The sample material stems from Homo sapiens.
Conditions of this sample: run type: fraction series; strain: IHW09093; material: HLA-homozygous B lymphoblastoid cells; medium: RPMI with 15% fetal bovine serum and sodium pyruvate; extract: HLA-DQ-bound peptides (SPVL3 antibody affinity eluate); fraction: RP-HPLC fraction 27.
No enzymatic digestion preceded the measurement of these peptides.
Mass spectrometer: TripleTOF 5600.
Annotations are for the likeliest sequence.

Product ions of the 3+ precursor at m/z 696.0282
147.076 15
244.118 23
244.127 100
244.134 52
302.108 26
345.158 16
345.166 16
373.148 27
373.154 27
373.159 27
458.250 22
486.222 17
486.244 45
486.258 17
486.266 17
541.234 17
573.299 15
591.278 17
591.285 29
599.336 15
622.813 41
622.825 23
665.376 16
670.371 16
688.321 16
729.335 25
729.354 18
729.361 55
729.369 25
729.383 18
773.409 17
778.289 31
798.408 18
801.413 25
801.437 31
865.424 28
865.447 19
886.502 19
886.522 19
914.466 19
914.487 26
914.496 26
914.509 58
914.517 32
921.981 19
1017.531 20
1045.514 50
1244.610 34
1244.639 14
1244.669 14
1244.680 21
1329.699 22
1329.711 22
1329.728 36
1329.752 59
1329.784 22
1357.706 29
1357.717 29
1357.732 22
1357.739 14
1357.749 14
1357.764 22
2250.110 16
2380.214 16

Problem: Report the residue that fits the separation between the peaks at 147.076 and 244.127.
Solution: With a residue mass of 97.053, proline (P) matches the gap of 97.051.

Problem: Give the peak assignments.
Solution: y1 +Q (147.076) | y2 +P (244.127) | y7 (729.361) | b5 (591.278) | b6 +P (688.321) | b7 +L (801.413) | b8 +L (914.496) | b9 +M (1045.514) | b11 +QA (1244.639) | b11^2 (622.825) | b12 +L (1357.717) | b16^2 (865.424) | b17^2 +L (921.981) | b12-H2O^2 (670.371) | a7 (773.409) | a8 (886.502) | a9 (1017.531) | a12 (1329.728) | int. PM[Oxidation]GA (373.154) | int. PM[Oxidation]GAL (486.244)

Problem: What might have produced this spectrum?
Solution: MRMATPLLMQALPM[Oxidation]GALPQ - 98%

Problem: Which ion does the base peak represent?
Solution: You are looking at y2 at m/z 244.127, which corresponds to the last 2 residues (PQ), charge 1+.

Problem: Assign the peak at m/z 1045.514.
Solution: m/z 1045.514 = b9; the first 9 residues (MRMATPLLM), charge 1+.

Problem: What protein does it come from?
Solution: HLA class II histocompatibility antigen gamma chain (CD74, P04233), residues 107 to 125.